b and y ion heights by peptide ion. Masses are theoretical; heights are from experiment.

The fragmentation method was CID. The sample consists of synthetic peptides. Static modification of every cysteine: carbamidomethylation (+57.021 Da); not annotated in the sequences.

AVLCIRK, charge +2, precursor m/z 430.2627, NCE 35
[147.113, 2.8] y1
[171.113, 16.4] b2
[284.197, 4.0] b3
[288.668, 5.3] y4(2+)
[303.214, 5.0] y2
[345.210, 100.0] y5(2+)
[357.210, 1.9] b6(2+)
[394.744, 16.5] y6(2+)
[416.298, 15.2] y3
[444.228, 1.5] b4
[557.312, 0.6] b5
[576.329, 41.9] y4
[689.413, 61.6] y5
[713.413, 10.4] b6
[788.481, 0.6] y6

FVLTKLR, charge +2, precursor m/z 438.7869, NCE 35
[175.119, 2.8] y1
[247.144, 30.2] b2
[259.176, 0.8] y4(2+)
[288.203, 5.8] y2
[295.189, 0.1] b5(2+)
[315.719, 45.5] y5(2+)
[360.228, 4.7] b3
[365.253, 12.3] y6(2+)
[416.298, 12.8] y3
[461.276, 2.2] b4
[517.346, 34.6] y4
[589.371, 1.0] b5
[630.430, 100.0] y5
[702.455, 2.1] b6
[729.498, 1.6] y6

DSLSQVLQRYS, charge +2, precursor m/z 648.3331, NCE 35
[203.066, 0.1] b2
[269.113, 6.1] y2
[316.150, 0.8] b3
[403.182, 1.5] b4
[425.214, 16.4] y3
[490.762, 1.0] y8(2+)
[514.280, 100.0] b9(2+)
[531.241, 1.4] b5
[547.304, 1.4] y9(2+)
[553.273, 10.1] y4
[595.812, 35.7] b10(2+)
[630.309, 9.6] b6
[666.357, 9.7] y5
[743.393, 7.4] b7
[765.425, 4.3] y6
[871.452, 9.5] b8
[893.484, 2.7] y7
[980.516, 3.4] y8
[1027.553, 27.1] b9
[1093.600, 0.1] y9
[1190.616, 0.2] b10

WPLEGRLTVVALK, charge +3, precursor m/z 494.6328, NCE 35
[147.113, 0.6] y1
[166.121, 0.1] y3(2+)
[215.655, 0.3] y4(2+)
[260.197, 1.3] y2
[265.189, 1.0] y5(2+)
[284.139, 2.3] b2
[315.713, 1.3] y6(2+)
[331.234, 2.0] y3
[370.198, 0.5] b6(2+)
[372.255, 0.6] y7(2+)
[397.223, 0.9] b3
[426.740, 1.2] b7(2+)
[430.302, 5.3] y4
[450.305, 1.1] y8(2+)
[477.264, 3.1] b8(2+)
[478.816, 10.5] y9(2+)
[526.266, 1.2] b4
[529.371, 6.6] y5
[543.338, 30.0] y10(2+)
[576.332, 0.4] b10(2+)
[583.287, 1.0] b5
[599.880, 29.4] y11(2+)
[611.851, 2.0] b11(2+)
[630.419, 3.7] y6
[648.406, 100.0] y12(2+)
[668.393, 2.7] b12(2+)
[739.389, 0.1] b6
[743.503, 0.7] y7
[852.473, 0.1] b7
[953.520, 0.1] b8
[956.625, 0.1] y9
[1052.589, 0.2] b9
[1151.657, 0.1] b10
[1222.694, 0.1] b11

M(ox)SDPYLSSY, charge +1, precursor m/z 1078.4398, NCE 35
[350.102, 2.3] b3
[356.145, 0.2] y3
[447.154, 1.2] b4
[469.229, 1.6] y4
[610.218, 19.1] b5
[632.293, 1.0] y5
[723.302, 100.0] b6
[729.345, 61.3] y6
[810.334, 77.5] b7
[844.372, 10.1] y7
[897.366, 56.8] b8
[931.404, 0.5] y8

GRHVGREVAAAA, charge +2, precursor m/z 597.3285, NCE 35
[214.130, 7.8] b2
[232.129, 1.2] y3
[303.166, 4.3] y4
[332.194, 2.7] b6(2+)
[351.189, 2.2] b3
[372.704, 1.0] y8(2+)
[396.715, 15.2] b7(2+)
[402.235, 0.7] y5
[422.238, 3.9] y9(2+)
[446.249, 11.5] b8(2+)
[450.257, 7.1] b4
[481.768, 15.1] b9(2+)
[490.767, 7.9] y10(2+)
[507.279, 2.5] b5
[517.286, 49.4] b10(2+)
[531.277, 4.9] y6
[552.805, 100.0] b11(2+)
[568.818, 9.9] y11(2+)
[663.380, 2.8] b6
[687.378, 1.7] y7
[744.400, 15.9] y8
[792.422, 0.5] b7
[843.468, 18.0] y9
[891.491, 2.1] b8
[962.528, 6.1] b9
[980.527, 41.2] y10
[1033.565, 2.0] b10

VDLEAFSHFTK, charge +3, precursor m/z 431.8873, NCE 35
[147.113, 0.7] y1
[198.118, 0.2] y3(2+)
[215.103, 33.4] b2
[248.160, 1.0] y2
[266.648, 1.0] y4(2+)
[310.164, 2.7] y5(2+)
[328.187, 5.7] b3
[383.698, 7.0] y6(2+)
[395.229, 3.2] y3
[419.216, 30.8] y7(2+)
[450.217, 1.0] b8(2+)
[457.229, 2.5] b4
[483.738, 23.5] y8(2+)
[523.751, 0.4] b9(2+)
[528.266, 1.8] b5
[532.288, 3.9] y4
[540.280, 5.9] y9(2+)
[574.275, 1.2] b10(2+)
[597.793, 100.0] y10(2+)
[619.320, 5.0] y5
[675.335, 0.5] b6
[762.367, 0.1] b7
[766.388, 3.9] y6
[837.425, 7.3] y7
[899.426, 0.2] b8
[966.468, 1.1] y8
[1046.494, 0.1] b9

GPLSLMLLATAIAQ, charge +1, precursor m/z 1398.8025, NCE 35
[468.282, 1.8] b5
[503.282, 0.3] y5
[599.322, 1.4] b6
[687.404, 1.3] y7
[712.406, 4.5] b7
[800.488, 1.0] y8
[825.490, 7.8] b8
[896.527, 30.2] b9
[931.528, 1.1] y9
[997.575, 13.2] b10
[1044.612, 0.4] y10
[1068.612, 43.9] b11
[1131.644, 2.3] y11
[1181.696, 100.0] b12
[1244.728, 1.7] y12
[1252.733, 89.4] b13
[1341.781, 1.9] y13

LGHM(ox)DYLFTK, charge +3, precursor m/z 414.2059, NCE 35
[147.113, 4.1] y1
[171.113, 0.5] b2
[198.118, 5.1] y3(2+)
[228.107, 1.4] b4(2+)
[248.160, 8.3] y2
[254.660, 8.4] y4(2+)
[285.621, 21.5] b5(2+)
[308.172, 4.7] b3
[336.192, 4.4] y5(2+)
[367.152, 21.3] b6(2+)
[395.229, 97.6] y3
[423.694, 9.1] b7(2+)
[455.207, 1.5] b4
[467.223, 8.4] y7(2+)
[497.229, 2.6] b8(2+)
[508.313, 60.4] y4
[535.752, 2.4] y8(2+)
[547.752, 3.8] b9(2+)
[564.263, 100.0] y9(2+)
[570.234, 10.7] b5
[671.376, 11.6] y5
[733.297, 25.2] b6
[786.403, 1.6] y6
[846.381, 3.6] b7
[933.439, 1.4] y7
[993.450, 0.4] b8